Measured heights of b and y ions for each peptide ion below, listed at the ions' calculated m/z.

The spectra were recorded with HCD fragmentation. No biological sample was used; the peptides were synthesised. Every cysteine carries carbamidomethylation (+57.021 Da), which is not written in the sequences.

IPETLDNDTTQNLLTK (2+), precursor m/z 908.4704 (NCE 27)
[147.113] 6 y1
[211.144] 10 b2
[248.160] 24 y2
[340.187] 12 b3
[361.245] 16 y3
[441.234] 15 b4
[474.329] 6 y4
[554.318] 7 b5
[574.301] 1 y10^2
[588.372] 8 y5
[631.815] 1 y11^2
[669.345] 10 b6
[688.357] 1 y12^2
[716.430] 5 y6
[738.881] 2 y13^2
[783.388] 3 b7
[803.402] 2 y14^2
[817.478] 7 y7
[851.928] 100 y15^2
[898.415] 7 b8
[918.525] 13 y8
[999.463] 3 b9
[1033.552] 8 y9
[1100.511] 2 b10
[1147.595] 15 y10
[1228.569] 3 b11
[1262.622] 25 y11
[1342.612] 5 b12
[1375.706] 12 y12
[1455.696] 5 b13
[1476.754] 13 y13
[1568.780] 4 b14
[1605.797] 8 y14
[1669.828] 1 b15
[1702.849] 2 y15

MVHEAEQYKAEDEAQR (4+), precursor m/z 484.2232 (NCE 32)
[175.119] 33 y1
[187.611] 6 y3^2
[231.116] 7 b2
[284.631] 7 b5^2
[303.178] 62 y2
[349.152] 22 b6^2
[368.175] 100 b3
[374.215] 87 y3
[413.182] 6 b7^2
[456.213] 16 y11^3
[473.733] 10 y8^2
[497.218] 82 b4
[503.257] 27 y4
[555.265] 11 y9^2
[568.255] 93 b5
[568.592] 9 y14^3
[594.279] 14 b10^2
[618.284] 20 y5
[619.294] 6 y10^2
[658.801] 7 b11^2
[683.815] 3 y11^2
[697.297] 71 b6
[716.314] 9 b12^2
[747.327] 14 y6
[783.855] 4 y13^2
[818.364] 39 y7
[825.356] 27 b7
[946.459] 7 y8
[988.419] 19 b8

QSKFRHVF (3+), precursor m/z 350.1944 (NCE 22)
[166.086] 25 y1
[265.155] 5 y2
[344.193] 100 b3
[353.195] 2 y5^2
[392.714] 3 b6^2
[402.214] 1 y3
[417.243] 2 y6^2
[442.248] 16 b7^2
[460.759] 9 y7^2
[558.315] 1 y4
[705.383] 1 y5

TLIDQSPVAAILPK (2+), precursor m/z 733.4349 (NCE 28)
[147.113] 10 y1
[215.139] 92 b2
[244.166] 39 y2
[328.223] 14 b3
[357.250] 21 y3
[443.250] 12 b4
[541.371] 9 y5
[569.827] 26 y11^2
[571.309] 8 b5
[612.408] 5 y6
[626.369] 17 y12^2
[658.341] 16 b6
[808.529] 67 y8
[895.561] 43 y9
[925.499] 9 b9
[996.536] 9 b10
[1023.620] 16 y10
[1138.647] 100 y11
[1251.731] 25 y12

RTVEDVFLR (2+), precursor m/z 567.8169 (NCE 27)
[175.119] 43 y1
[258.156] 1 b2
[288.203] 4 y2
[350.685] 1 b6^2
[424.219] 3 b7^2
[435.271] 3 y3
[486.267] 9 b4
[534.340] 98 y4
[601.294] 100 b5
[649.367] 11 y5
[700.362] 17 b6
[778.409] 4 y6
[847.431] 24 b7
[877.478] 6 y7
[960.515] 26 b8
[978.525] 20 y8

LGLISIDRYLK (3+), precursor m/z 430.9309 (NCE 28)
[147.113] 11 y1
[171.113] 16 b2
[284.197] 9 b3
[447.756] 28 y7^2
[504.298] 44 y8^2
[560.840] 22 y9^2
[579.361] 5 y4
[589.351] 100 y10^2
[694.388] 7 y5
[807.472] 8 y6
[894.504] 30 y7

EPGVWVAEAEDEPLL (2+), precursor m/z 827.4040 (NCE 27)
[132.102] 4 y1
[227.103] 3 b2
[245.186] 11 y2
[342.239] 100 y3
[383.193] 3 b4
[471.281] 3 y4
[569.272] 5 b5
[668.340] 17 b6
[739.377] 14 b7
[868.420] 16 b8
[939.457] 14 b9
[1068.500] 15 b10
[1183.527] 16 b11
[1312.569] 71 b12

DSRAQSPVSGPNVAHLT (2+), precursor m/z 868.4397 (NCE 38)
[120.066] 1 y1
[203.066] 4 b2
[233.150] 11 y2
[359.167] 22 b3
[370.208] 75 y3
[421.212] 5 b8^2
[430.204] 12 b4
[441.246] 21 y4
[464.728] 4 b9^2
[493.239] 8 b10^2
[540.314] 3 y5
[541.765] 14 b11^2
[558.263] 40 b5
[598.786] 29 b12^2
[645.295] 60 b6
[648.321] 52 b13^2
[683.839] 9 b14^2
[742.348] 3 b7
[751.410] 7 y7
[752.369] 27 b15^2
[808.431] 5 y8
[808.911] 6 b16^2
[810.926] 4 y16^2
[841.416] 100 b8
[895.463] 7 y9
[928.448] 53 b9
[985.470] 71 b10
[994.532] 2 y10
[1082.522] 5 b11
[1091.584] 5 y11
[1196.565] 52 b12
[1295.634] 22 b13
[1366.671] 64 b14

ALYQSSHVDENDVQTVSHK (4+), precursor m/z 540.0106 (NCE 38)
[147.113] 21 y1
[185.128] 58 b2
[235.640] 1 y4^2
[284.172] 67 y2
[348.192] 3 b3
[350.193] 2 y6^2
[371.204] 96 y3
[394.190] 3 b7^2
[470.272] 37 y4
[571.320] 100 y5
[699.378] 70 y6
[754.360] 6 y13^2
[798.447] 17 y7
[841.392] 5 y15^2
[913.474] 6 y8
[1027.517] 3 y9
[1130.511] 2 b10
[1271.586] 10 y11
[1359.581] 2 b12
[1370.655] 6 y12

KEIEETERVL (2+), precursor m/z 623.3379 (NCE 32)
[132.102] 2 y1
[231.170] 1 y2
[258.145] 13 b2
[309.184] 1 y5^2
[371.229] 14 b3
[387.271] 11 y3
[494.769] 1 y8^2
[500.271] 4 b4
[508.256] 17 b8^2
[516.314] 6 y4
[557.791] 10 b9^2
[617.362] 28 y5
[629.314] 3 b5
[730.362] 2 b6
[746.404] 42 y6
[859.404] 2 b7
[875.447] 75 y7
[988.531] 100 y8
[1015.505] 1 b8
[1114.574] 1 b9
[1117.573] 68 y9

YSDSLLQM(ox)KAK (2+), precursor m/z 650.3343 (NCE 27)
[147.113] 28 y1
[218.150] 32 y2
[251.103] 44 b2
[346.245] 17 y3
[366.130] 29 b3
[424.257] 6 y7^2
[453.162] 23 b4
[467.773] 39 y8^2
[493.280] 37 y4
[525.287] 68 y9^2
[541.763] 3 b9^2
[566.246] 20 b5
[568.803] 88 y10^2
[577.282] 6 b10^2
[621.339] 63 y5
[679.330] 12 b6
[734.423] 100 y6
[807.388] 8 b7
[847.507] 28 y7
[934.539] 41 y8
[954.424] 5 b8
[1049.566] 50 y9
[1082.519] 8 b9
[1136.598] 26 y10
[1153.556] 24 b10

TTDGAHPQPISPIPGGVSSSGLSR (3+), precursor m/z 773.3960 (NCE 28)
[175.119] 3 y1
[262.151] 2 y2
[340.654] 1 b7^2
[432.257] 4 y4
[453.209] 23 b9^2
[502.262] 100 y11^2
[509.751] 45 b10^2
[519.289] 6 y5
[553.267] 1 b11^2
[583.247] 5 b6
[601.794] 15 b12^2
[606.321] 12 y6
[607.330] 3 y13^2
[650.846] 40 y14^2
[658.336] 16 b13^2
[680.300] 11 b7
[693.353] 37 y7
[792.421] 7 y8
[808.358] 5 b8
[813.418] 3 b17^2
[849.442] 11 y9
[905.411] 10 b9
[906.464] 21 y10
[1003.517] 66 y11
[1018.495] 23 b10
[1058.543] 2 y22^2
[1072.535] 3 b23^2
[1105.527] 3 b11
[1202.580] 6 b12
[1300.686] 31 y14
[1315.664] 11 b13

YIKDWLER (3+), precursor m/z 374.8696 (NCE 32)
[175.119] 64 y1
[209.126] 2 y3^2
[260.642] 1 b4^2
[277.155] 3 b2
[304.162] 91 y2
[353.682] 1 b5^2
[405.250] 1 b3
[417.246] 55 y3
[423.727] 36 y6^2
[480.269] 3 y7^2
[520.277] 7 b4
[603.325] 66 y4
[706.356] 2 b5
[718.352] 100 y5
[846.447] 15 y6

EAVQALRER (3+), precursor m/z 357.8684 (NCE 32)
[175.119] 35 y1
[201.087] 2 b2
[230.635] 5 y3^2
[287.177] 9 y4^2
[304.162] 14 y2
[322.696] 59 y5^2
[386.725] 100 y6^2
[436.259] 61 y7^2
[460.263] 2 y3
[471.778] 15 y8^2
[573.347] 3 y4
[644.384] 5 y5
[772.442] 2 y6